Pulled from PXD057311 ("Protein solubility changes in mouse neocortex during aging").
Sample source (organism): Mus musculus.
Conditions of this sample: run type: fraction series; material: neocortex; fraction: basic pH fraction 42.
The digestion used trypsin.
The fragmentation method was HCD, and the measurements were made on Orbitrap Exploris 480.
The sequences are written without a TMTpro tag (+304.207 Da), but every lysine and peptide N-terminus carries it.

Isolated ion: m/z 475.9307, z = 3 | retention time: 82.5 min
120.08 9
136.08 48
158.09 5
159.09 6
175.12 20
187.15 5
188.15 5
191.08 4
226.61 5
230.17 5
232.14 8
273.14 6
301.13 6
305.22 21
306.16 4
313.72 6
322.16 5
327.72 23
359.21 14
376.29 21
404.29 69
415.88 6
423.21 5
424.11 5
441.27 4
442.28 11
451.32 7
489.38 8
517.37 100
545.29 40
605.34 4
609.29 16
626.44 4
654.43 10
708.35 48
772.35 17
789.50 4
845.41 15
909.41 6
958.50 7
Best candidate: VLHYWTM[+15.9949]R, probability 0.99
Modified residues: oxidation on M7
Calculated monoisotopic mass: 1424.7559 Da
Precursor mass error: +10.0 ppm
Explained intensity: 85%
Bond coverage: 7 of 7
Source protein: Triple functional domain protein (Trio, Q0KL02)
Species: Mus musculus
Neutral mass: 1424.770 Da
Peaks accounted for: 136.08 immonium Y | 158.09 y1-NH3 | 159.09 immonium W | 175.12 y1 | 273.14 int(HY-CO) | 301.13 int(HY) | 305.22 tag ion | 322.16 y2 | 327.72 b3++ | 359.21 y3-CH4SO | 376.29 a1 | 404.29 b1 | 423.21 y3 | 489.38 a2 | 517.37 b2 | 545.29 y4-CH4SO | 609.29 y4 | 626.44 a3 | 654.43 b3 | 708.35 y5-CH4SO | 772.35 y5 | 845.41 y6-CH4SO | 909.41 y6 | 958.50 y7-CH4SO